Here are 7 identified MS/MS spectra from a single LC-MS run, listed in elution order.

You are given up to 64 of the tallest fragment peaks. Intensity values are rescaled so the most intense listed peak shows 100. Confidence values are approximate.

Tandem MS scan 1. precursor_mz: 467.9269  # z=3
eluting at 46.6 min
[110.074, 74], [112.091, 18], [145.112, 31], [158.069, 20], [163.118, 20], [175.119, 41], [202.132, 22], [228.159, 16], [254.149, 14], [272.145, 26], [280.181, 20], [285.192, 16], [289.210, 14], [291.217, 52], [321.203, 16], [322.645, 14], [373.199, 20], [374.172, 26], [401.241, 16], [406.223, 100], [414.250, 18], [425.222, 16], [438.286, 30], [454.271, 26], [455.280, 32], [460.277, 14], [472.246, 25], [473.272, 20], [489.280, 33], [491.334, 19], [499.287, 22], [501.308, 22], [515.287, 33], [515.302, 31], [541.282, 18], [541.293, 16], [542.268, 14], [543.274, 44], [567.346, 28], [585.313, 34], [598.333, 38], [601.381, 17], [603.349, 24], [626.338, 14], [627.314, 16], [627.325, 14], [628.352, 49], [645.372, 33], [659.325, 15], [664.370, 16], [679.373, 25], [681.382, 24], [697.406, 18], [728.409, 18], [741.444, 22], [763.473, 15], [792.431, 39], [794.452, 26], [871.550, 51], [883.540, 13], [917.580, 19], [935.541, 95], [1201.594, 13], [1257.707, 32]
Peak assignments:
175.119 y1 +R
645.372 y6
202.132 b1 +[iTRAQ4plex]-G
406.223 b3 +FG
543.274 b4 +H
272.145 b4++
628.352 y6-NH3
741.444 y7-NH3
321.203 a2
515.287 a4
414.250 int. SGLR
110.074 immonium H
Possible peptides:
- [iTRAQ4plex]-GFGHTLGSGLRR, highly likely
Explained intensity: 28%
From protein: DNA-directed RNA polymerase subunit alpha (rpoA, A0A2W1K6M9)

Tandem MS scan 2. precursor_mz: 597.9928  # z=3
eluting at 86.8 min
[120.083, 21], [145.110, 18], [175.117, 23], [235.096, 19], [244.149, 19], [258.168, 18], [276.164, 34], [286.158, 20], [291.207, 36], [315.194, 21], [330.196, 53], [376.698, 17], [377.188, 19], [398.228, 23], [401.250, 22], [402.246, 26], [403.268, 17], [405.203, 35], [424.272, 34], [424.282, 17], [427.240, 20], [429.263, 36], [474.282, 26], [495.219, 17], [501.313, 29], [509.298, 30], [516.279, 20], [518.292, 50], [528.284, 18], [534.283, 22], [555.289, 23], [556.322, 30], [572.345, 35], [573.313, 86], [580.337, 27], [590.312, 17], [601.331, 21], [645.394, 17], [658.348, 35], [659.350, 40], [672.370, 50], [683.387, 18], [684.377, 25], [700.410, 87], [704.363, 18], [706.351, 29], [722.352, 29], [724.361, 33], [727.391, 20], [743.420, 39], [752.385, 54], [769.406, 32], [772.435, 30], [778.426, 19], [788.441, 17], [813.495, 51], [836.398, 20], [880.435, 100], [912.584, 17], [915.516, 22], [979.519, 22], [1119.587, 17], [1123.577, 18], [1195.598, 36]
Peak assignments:
175.117 y1 +R
402.246 y3 +VQ
501.313 y4 +V
572.345 y5 +A
700.410 y6 +Q
813.495 y7 +L
509.298 b4
580.337 b5 +A
752.385 b7 +GD
376.698 b7++
880.435 b8 +Q
979.519 b9 +V
683.387 y6-NH3
424.282 a3
145.110 intact tag
Possible peptides:
- [iTRAQ4plex]-LGHGAGDQVLQAVVQR, almost certain
Explained intensity: 29%
From protein: Diguanylate cyclase, putative (AFE_1712, B7JB49)

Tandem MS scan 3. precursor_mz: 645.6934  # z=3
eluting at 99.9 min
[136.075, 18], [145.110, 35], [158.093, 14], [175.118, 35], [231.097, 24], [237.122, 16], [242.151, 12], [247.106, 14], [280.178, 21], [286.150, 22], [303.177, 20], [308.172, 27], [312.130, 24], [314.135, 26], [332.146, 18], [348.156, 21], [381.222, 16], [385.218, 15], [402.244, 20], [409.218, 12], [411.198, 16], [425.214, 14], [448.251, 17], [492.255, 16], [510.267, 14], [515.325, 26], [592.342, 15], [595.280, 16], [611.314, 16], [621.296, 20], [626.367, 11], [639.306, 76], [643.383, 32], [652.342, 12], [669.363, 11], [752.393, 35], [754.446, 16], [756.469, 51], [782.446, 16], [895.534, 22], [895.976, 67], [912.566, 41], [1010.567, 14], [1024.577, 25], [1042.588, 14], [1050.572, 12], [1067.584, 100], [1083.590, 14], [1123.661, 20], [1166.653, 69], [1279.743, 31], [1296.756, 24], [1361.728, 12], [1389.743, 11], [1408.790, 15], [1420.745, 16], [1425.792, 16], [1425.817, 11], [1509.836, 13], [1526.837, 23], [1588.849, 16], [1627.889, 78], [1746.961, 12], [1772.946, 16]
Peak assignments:
175.118 y1 +R
303.177 y3 +GA
402.244 y4 +V
515.325 y5 +L
643.383 y6 +Q
756.469 y7 +L
912.566 y8 +R
592.342 y11++ +VGD
1296.756 y12 +I
1425.817 y13 +E
1526.837 y14 +T
1627.889 y15 +T
308.172 b1 +[iTRAQ4plex]-Y
409.218 b2 +T
510.267 b3 +T
639.306 b4 +E
752.393 b5 +I
1420.745 b11
158.093 y1-NH3
286.150 y3-NH3
385.218 y4-NH3
626.367 y6-NH3
895.534 y8-NH3
1010.567 y9-NH3
1067.584 y10-NH3
1166.653 y11-NH3
1279.743 y12-NH3
1408.790 y13-NH3
1509.836 y14-NH3
492.255 b3-H2O
621.296 b4-H2O
280.178 a1
381.222 a2
611.314 a4
231.097 int. TE
136.075 immonium Y
145.110 intact tag
Possible peptides:
- [iTRAQ4plex]-YTTEIVGDRLQLVGAR, almost certain
Explained intensity: 68%

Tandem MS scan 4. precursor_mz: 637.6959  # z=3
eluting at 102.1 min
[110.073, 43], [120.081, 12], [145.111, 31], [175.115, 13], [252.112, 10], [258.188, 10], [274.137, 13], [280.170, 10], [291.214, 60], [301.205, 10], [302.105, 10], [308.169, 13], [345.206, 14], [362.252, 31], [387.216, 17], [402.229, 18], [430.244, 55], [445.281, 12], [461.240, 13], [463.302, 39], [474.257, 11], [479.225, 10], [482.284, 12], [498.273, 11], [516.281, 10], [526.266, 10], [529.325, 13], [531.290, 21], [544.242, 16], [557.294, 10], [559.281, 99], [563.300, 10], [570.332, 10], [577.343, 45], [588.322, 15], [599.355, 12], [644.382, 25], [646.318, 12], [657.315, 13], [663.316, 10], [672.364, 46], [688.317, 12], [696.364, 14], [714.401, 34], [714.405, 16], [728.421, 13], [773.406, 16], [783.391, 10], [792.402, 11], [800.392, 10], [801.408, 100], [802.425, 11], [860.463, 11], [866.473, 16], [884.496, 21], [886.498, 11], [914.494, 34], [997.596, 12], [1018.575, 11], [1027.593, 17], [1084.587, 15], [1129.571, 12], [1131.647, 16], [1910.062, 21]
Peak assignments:
291.214 y1 +K[iTRAQ4plex]
362.252 y2 +A
463.302 y3 +T
577.343 y4 +N
714.401 y5 +H
884.496 y7 +GI
997.596 y8 +I
430.244 b3 +[iTRAQ4plex]-IGD
559.281 b4 +E
672.364 b5 +I
801.408 b6 +E
914.494 b7 +I
1027.593 b8 +I
1084.587 b9 +G
445.281 y3-H2O
280.170 y4-H2O++
783.391 b6-H2O
802.425 b14-NH3++
531.290 a4
886.498 a7
110.073 immonium H
145.111 intact tag
Possible peptides:
- [iTRAQ4plex]-IGDEIEIIGIHNTAK[iTRAQ4plex], almost certain
Explained intensity: 59%
From protein: Elongation factor Tu (tuf-2, B7J452)

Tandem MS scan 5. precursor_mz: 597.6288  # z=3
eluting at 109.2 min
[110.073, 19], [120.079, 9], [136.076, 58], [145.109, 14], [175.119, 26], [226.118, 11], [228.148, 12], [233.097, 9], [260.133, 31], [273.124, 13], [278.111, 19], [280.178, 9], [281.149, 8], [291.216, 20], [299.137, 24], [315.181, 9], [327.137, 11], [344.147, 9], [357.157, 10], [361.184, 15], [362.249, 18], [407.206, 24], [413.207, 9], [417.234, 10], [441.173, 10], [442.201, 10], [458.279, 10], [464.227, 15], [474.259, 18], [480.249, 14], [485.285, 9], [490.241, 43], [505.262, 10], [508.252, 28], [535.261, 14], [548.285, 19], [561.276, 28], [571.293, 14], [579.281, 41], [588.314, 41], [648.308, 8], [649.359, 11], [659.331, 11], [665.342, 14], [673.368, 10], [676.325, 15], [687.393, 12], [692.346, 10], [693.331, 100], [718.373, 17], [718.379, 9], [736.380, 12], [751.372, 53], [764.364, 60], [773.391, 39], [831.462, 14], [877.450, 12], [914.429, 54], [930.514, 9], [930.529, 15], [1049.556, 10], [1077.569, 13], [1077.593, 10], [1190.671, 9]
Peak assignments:
175.119 y1 +R
361.184 y3 +AD
474.259 y4 +I
588.314 y5 +N
751.372 y6 +Y
914.429 y7 +Y
260.133 b1 +[iTRAQ4plex]-D
407.206 b2 +F
508.252 b3 +T
579.281 b4 +A
693.331 b5 +N
764.364 b6 +A
877.450 b7 +L
273.124 y2-NH3
571.293 y5-NH3
505.262 y8-H2O++
490.241 b3-H2O
561.276 b4-H2O
480.249 a3
278.111 int. YN
441.173 int. YYN
120.079 immonium F
136.076 immonium Y
145.109 intact tag
Possible peptides:
- [iTRAQ4plex]-DFTANALYYNIADR, almost certain
Explained intensity: 59%
From protein: Poly(A) polymerase I (pcnB, A0A179BM51)

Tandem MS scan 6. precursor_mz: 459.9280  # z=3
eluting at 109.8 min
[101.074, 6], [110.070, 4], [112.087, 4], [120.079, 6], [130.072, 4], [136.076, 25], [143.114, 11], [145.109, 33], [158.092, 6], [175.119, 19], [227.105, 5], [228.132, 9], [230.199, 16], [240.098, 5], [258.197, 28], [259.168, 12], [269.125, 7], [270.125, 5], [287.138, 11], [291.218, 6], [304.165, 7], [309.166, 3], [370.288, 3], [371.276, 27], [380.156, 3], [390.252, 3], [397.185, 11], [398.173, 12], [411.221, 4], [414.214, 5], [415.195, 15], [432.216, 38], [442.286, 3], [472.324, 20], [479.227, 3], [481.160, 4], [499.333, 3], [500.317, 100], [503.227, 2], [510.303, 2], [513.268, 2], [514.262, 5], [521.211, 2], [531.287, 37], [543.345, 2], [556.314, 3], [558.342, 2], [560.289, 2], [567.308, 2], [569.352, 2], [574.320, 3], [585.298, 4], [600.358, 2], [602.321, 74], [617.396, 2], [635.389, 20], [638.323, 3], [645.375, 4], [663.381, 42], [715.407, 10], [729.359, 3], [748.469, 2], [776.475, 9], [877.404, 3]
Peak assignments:
175.119 y1 +R
304.165 y2 +E
432.216 y3 +Q
531.287 y4 +V
602.321 y5 +A
715.407 y6 +L
258.197 b1 +[iTRAQ4plex]-I
371.276 b2 +L
500.317 b3 +E
663.381 b4 +Y
776.475 b5 +L
158.092 y1-NH3
287.138 y2-NH3
414.214 y3-H2O
415.195 y3-NH3
513.268 y4-H2O
514.262 y4-NH3
585.298 y5-NH3
645.375 b4-H2O
230.199 a1
472.324 a3
635.389 a4
748.469 a5
228.132 int. VQ
112.087 immonium R-NH3
136.076 immonium Y
145.109 intact tag
Possible peptides:
- [iTRAQ4plex]-ILEYLAVQER, almost certain
Explained intensity: 78%
From protein: Lon protease (lon, A0A2W1KHP4)

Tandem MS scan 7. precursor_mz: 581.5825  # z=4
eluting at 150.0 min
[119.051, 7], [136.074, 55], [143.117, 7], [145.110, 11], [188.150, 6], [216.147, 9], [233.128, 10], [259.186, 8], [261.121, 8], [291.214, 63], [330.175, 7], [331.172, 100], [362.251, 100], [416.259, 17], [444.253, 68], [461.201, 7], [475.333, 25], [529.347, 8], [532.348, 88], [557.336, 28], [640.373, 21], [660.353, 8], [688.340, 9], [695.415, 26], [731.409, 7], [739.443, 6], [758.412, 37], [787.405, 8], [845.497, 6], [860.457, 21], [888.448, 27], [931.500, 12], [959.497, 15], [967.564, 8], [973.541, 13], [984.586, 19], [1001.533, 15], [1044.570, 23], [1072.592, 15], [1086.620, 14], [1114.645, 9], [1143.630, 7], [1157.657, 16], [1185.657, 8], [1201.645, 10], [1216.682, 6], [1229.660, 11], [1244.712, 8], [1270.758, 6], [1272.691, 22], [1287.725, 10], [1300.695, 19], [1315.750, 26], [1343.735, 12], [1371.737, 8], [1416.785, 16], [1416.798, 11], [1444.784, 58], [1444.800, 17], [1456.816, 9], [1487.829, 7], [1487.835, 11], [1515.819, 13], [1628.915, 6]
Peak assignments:
291.214 y1 +K[iTRAQ4plex]
362.251 y2 +A
475.333 y3 +L
532.348 y4 +G
695.415 y5 +Y
216.147 b1 +[iTRAQ4plex]-A
331.172 b2 +D
444.253 b3 +L
557.336 b4 +I
984.586 b8
1244.712 b10 +PY
1315.750 b11 +A
1444.784 b12 +E
1515.819 b13 +A
758.412 b13++
1628.915 b14 +L
640.373 b5-H2O
739.443 b6-H2O
967.564 b8-NH3
188.150 a1
416.259 a3
529.347 a4
1416.785 a12
1487.829 a13
233.128 int. PY-CO
261.121 int. PY
461.201 int. PYAE
136.074 immonium Y
145.110 intact tag
Possible peptides:
- [iTRAQ4plex]-ADLITVARPYAEALYGLAK[iTRAQ4plex], almost certain
Explained intensity: 67%
From protein: ATP synthase subunit delta (atpH, B5ER45)

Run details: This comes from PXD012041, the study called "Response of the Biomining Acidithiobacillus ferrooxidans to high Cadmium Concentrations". Species of origin: Acidithiobacillus ferrooxidans ATCC 53993. Sample conditions: strain: ATCC 53993; material: cells; itraq mix: control (114), adapted to 100 mM CdSO4 (115), 60 min shock in 75 mM CdSO4 (116). Peptides were generated by digestion with trypsin. Instrument: TripleTOF 5600.